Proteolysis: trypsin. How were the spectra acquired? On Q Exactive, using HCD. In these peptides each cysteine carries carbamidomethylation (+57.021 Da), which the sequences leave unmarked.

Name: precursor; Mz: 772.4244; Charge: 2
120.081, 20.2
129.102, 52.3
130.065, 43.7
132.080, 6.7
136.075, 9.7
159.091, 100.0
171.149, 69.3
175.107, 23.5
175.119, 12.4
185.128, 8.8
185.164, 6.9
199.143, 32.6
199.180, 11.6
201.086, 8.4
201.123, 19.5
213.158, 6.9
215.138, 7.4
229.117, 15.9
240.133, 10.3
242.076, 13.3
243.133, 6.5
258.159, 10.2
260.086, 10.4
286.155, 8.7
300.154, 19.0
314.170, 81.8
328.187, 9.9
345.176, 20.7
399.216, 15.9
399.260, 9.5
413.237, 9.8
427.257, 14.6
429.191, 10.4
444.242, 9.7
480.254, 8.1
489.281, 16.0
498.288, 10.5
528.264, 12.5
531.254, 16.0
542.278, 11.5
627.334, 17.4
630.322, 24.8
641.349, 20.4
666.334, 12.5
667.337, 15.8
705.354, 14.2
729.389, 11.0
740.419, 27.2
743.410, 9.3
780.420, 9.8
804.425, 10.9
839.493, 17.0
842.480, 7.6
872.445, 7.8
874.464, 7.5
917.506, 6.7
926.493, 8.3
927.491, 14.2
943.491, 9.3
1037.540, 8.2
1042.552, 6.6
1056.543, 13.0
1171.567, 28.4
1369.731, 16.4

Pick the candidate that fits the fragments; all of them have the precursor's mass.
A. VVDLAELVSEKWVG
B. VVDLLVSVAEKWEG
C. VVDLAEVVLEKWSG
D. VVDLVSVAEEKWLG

Answer A: VVDLAELVSEKWVG. The matched b and y ions number 13 for A, 3 for B, 6 for C and 3 for D.

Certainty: 0.99
Assignments: 159.091 [W immonium]; 314.170 [b3]; 171.149 [a2]; 199.143 [b2]; 740.419 [b7]; 175.107 [y2]; 345.176 [int(SEK)]; 201.123 [int(DL-28)]; 300.154 [int(DLA)]; 627.334 [b6]; 839.493 [b8]; 1369.731 [b12]; 489.281 [y4]; 531.254 [int(SEKW)]; 229.117 [int(DL)]; 427.257 [b4]; 705.354 [y6]; 804.425 [y7]; 498.288 [b5]; 258.159 [int(WV-28)]; 328.187 [int(VDL)]; 413.237 [int(AELV)]; 444.242 [int(VSEK)]; 399.260 [a4]; 185.128 [int(LA)]; 286.155 [int(WV)]; 201.086 [int(AE)]; 1037.540 [b10-18]; 215.138 [int(EL-28)]; 185.164 [int(LV-28)]; 213.158 [int(LV)]; 917.506 [y8]; 243.133 [int(EL)]